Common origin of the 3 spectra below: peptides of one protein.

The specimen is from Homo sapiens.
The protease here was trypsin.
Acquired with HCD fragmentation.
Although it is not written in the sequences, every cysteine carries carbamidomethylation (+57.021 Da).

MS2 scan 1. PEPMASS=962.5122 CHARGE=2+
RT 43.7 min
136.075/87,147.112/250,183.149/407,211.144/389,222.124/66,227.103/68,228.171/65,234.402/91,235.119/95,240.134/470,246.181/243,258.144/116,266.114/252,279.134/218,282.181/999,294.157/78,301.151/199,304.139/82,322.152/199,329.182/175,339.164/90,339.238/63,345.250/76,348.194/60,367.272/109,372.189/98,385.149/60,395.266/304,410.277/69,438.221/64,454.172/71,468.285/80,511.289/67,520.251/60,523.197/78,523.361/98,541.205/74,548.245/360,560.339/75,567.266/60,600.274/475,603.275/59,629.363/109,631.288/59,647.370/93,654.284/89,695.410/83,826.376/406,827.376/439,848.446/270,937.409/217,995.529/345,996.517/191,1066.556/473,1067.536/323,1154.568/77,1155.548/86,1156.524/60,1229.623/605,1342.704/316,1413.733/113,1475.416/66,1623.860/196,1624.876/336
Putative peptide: (+43.01)-EKPLALYAFSNSSQVVK
Chance of being right: 0.99
Matched peaks: {"147.112": "y1", "246.181": "y2", "345.250": "y3", "560.339": "y5", "647.370": "y6", "848.446": "y8", "995.529": "y9", "1066.556": "y10", "1229.623": "y11", "1342.704": "y12", "1413.733": "y13", "1623.860": "y15", "301.151": "b2", "511.289": "b4", "695.410": "b6", "228.171": "y2-H2O", "629.363": "y6-H2O", "282.181": "PLA internal", "339.238": "KPL internal", "348.194": "ALY internal", "395.266": "PLAL internal", "410.277": "KPLA internal", "136.075": "Y immonium", "1624.876": "y15 M+1"}

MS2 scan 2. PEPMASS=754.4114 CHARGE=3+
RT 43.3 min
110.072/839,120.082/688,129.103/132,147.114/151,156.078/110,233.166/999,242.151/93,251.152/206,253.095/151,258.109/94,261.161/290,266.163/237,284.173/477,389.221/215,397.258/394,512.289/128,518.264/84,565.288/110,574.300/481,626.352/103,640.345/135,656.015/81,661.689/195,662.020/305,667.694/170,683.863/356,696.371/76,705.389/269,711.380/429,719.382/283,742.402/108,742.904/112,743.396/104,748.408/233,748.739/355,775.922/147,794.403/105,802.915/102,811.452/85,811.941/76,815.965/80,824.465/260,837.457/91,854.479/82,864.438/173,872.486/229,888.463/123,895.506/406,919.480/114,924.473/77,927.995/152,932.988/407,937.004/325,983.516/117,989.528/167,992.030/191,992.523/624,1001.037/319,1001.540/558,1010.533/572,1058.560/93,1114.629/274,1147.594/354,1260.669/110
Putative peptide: FLQENKQLLHDALAQDLHK
Chance of being right: 0.99
Matched peaks: {"147.114": "y1", "284.173": "y2", "397.258": "y3", "512.289": "y4", "640.345": "y5", "711.380": "y6", "824.465": "y7", "895.506": "y8", "1010.533": "y9", "1147.594": "y10", "574.300": "y10 2+", "1260.669": "y11", "872.486": "y15 2+", "937.004": "y16 2+", "1001.037": "y17 2+", "667.694": "y17 3+", "705.389": "y18 3+", "261.161": "b2", "389.221": "b3", "518.264": "b4", "888.463": "b7", "1001.540": "b8", "1114.629": "b9", "626.352": "b10 2+", "683.863": "b11 2+", "719.382": "b12 2+", "775.922": "b13 2+", "932.988": "b16 2+", "989.528": "b17 2+", "129.103": "y1-H2O", "266.163": "y2-H2O", "992.523": "y9-H2O", "742.904": "y13-NH3 2+", "927.995": "y16-H2O 2+", "992.030": "y17-H2O 2+", "924.473": "b16-NH3 2+", "233.166": "a2", "748.408": "prec-H2O 3+", "748.739": "prec-NH3 3+", "242.151": "LQ internal", "251.152": "LH internal", "253.095": "HD internal", "258.109": "QE internal", "110.072": "H immonium", "120.082": "F immonium"}

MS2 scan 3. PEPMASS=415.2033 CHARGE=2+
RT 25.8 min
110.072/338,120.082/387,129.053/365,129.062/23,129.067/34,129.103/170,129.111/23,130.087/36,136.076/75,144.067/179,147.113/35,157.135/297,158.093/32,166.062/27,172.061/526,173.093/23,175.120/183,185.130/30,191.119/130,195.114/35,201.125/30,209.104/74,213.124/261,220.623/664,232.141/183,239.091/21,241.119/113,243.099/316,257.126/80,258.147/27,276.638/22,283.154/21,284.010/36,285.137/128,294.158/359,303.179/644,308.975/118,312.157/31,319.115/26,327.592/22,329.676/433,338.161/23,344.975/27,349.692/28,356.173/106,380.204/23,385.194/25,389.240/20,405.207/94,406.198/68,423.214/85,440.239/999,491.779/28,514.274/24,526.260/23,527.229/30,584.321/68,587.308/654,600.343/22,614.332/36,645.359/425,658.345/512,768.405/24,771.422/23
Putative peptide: (+42.01)-EAFHAGR
Chance of being right: 0.99
Matched peaks: {"175.120": "y1", "232.141": "y2", "303.179": "y3", "440.239": "y4", "220.623": "y4 2+", "587.308": "y5", "294.158": "y5 2+", "658.345": "y6", "329.676": "y6 2+", "172.061": "b1", "243.099": "b2", "527.229": "b4", "158.093": "y1-NH3", "423.214": "y4-NH3", "144.067": "a1", "406.198": "prec-H2O 2+", "129.067": "AG internal", "209.104": "HA internal", "285.137": "FH internal", "356.173": "AFH internal", "110.072": "H immonium", "120.082": "F immonium"}

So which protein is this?
Aldehyde dehydrogenase family 3 member B1 (ALDH3B1, P43353).

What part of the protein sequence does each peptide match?
EAFHAGR (13-19), FLQENKQLLHDALAQDLHK (36-54), EKPLALYAFSNSSQVVK (359-375).

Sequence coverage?
43 of the 468 residues, or 9%.